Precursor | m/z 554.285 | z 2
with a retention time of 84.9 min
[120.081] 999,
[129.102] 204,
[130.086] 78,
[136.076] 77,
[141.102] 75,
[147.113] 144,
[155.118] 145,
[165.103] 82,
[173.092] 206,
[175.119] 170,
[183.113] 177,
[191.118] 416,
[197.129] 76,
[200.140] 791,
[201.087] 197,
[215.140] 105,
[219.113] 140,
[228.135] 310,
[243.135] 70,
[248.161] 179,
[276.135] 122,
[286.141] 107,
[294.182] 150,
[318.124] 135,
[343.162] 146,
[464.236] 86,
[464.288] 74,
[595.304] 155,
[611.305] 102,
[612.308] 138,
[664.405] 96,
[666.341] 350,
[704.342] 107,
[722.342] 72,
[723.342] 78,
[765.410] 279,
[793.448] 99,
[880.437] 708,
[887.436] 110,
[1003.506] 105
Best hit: NIDVAFIC(cam)R (99%)
Molecular formula: C48H78N14O14S
Theoretical neutral mass: 1106.5543 Da
Intensity explained: 60%
Bond coverage: 5 of 8
Protein: Putative dGTPase (HMPREF0397_0149, D5RAB4)
Location: 169-177
Taxon: Fusobacterium nucleatum
Neutral mass: 1106.555 Da
Residues the ladder does not order: N1-I2, F6-C8
Assigned peaks:
y1	175.119
y4	595.304
y5	666.341
y6	765.410
y7	880.437
b2	228.135
b3	343.162
y2-NH3	318.124
a2	200.140
internal AF-CO	191.118
internal AF	219.113
internal DVA	286.141
immonium F	120.081

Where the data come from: The sample derives from Fusobacterium nucleatum subsp. nucleatum ATCC 23726. Conditions of this sample: strain: ATCC 23726; material: cells; genome: NZ_CP028109.1. For digestion, trypsin was used. The mass spectrometer used was Orbitrap Fusion, with HCD as the fragmentation method.